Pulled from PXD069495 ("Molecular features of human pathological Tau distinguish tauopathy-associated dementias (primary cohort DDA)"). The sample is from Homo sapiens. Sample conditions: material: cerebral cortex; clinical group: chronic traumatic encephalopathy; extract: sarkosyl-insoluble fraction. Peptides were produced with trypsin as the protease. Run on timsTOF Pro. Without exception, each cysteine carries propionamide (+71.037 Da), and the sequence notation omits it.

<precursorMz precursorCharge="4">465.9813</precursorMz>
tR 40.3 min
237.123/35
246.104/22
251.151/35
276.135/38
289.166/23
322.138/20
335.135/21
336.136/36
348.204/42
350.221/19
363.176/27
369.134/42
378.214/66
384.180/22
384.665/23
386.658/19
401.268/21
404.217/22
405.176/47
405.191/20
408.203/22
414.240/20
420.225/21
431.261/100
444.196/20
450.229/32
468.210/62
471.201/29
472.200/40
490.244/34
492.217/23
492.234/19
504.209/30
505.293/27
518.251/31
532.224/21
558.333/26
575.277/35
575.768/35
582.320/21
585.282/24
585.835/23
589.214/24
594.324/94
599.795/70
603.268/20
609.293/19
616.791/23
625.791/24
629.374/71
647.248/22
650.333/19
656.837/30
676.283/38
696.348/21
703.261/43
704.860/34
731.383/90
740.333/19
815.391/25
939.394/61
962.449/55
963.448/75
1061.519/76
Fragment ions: 431.261 y4, 594.324 y5 +Y, 731.383 y6 +H, 962.449 y8 +GC, 1061.519 y9 +V, 599.795 y10(2+) +H, 704.860 y12(2+) +PL, 450.229 b8(2+), 696.348 y12-NH3(2+), 532.224 b5-H2O, 322.138 int(GYT), 335.135 int(YGN), 348.204 int(PLH), 350.221 int(LHV), 369.134 int(GCH)
Top candidate: MGYTPLHVGCHYGNIK
Assignment confidence: good, 90%
Other contenders: none
Molecular formula: C83H125N23O22S2 | Explained intensity: 33% | Bond coverage: 7 of 15 | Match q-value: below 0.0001 | Protein match: Ankyrin-3 (ANK3, Q12955) | Position in protein: 729-744 | Species: Homo sapiens | Precursor neutral mass: 1859.896 Da | Residues the ladder does not order: M1-T4, P5-L6, G9-C10, G13-K16